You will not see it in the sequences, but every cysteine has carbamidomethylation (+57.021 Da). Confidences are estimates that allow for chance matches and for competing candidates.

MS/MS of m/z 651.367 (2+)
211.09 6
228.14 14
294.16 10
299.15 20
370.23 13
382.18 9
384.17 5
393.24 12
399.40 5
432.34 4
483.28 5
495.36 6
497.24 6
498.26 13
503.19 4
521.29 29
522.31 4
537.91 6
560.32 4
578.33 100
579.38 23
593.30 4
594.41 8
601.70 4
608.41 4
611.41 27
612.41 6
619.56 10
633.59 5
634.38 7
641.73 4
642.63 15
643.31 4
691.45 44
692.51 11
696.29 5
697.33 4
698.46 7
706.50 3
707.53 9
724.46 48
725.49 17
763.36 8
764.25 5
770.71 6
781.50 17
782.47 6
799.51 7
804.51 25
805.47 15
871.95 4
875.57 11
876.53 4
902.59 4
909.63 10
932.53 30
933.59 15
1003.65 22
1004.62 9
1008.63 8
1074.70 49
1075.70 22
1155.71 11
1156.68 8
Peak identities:
294.16 y2+ +M(ox)K
393.24 y3+ +V
521.29 y4+ +Q
578.33 y5+ +G
691.45 y6+ +I
804.51 y7+ +L
875.57 y8+ +A
932.53 y9+ +G
1003.65 y10+ +A
1074.70 y11+ +A
537.91 y11++
228.14 b2+ +VQ
299.15 b3+ +A
370.23 b4+ +A
498.26 b6+ +GA
611.41 b7+ +L
724.46 b8+ +I
781.50 b9+ +G
909.63 b10+ +Q
1008.63 b11+ +V
1155.71 b12+ +M(ox)
560.32 y5-H2O+
211.09 b2-NH3+
593.30 b7-H2O+
594.41 b7-NH3+
706.50 b8-H2O+
707.53 b8-NH3+
399.40 a5+
642.63 parent-H2O++
522.31 y4+ iso1
579.38 y5+ iso1
612.41 b7+ iso1
692.51 y6+ iso1
725.49 b8+ iso1
782.47 b9+ iso1
805.47 y7+ iso1
876.53 y8+ iso1
933.59 y9+ iso1
1004.62 y10+ iso1
1075.70 y11+ iso1
1156.68 b12+ iso1
Best candidate: VQAAGALIGQVM(ox)K
Certainty: very high, 99%
PTMs: oxidation on M12
Chemical formula: C56H100N16O17S
Taxon: Cutibacterium granulosum
Observed mass: 1300.719 Da
Order not shown by the fragments: V1-Q2

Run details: Organism(s): Cutibacterium granulosum DSM 20700. The enzyme used for digestion was trypsin. The instrument in this experiment was Orbitrap Fusion Lumos; ions were fragmented by CID. Fragment m/z values are accurate only to about 0.5.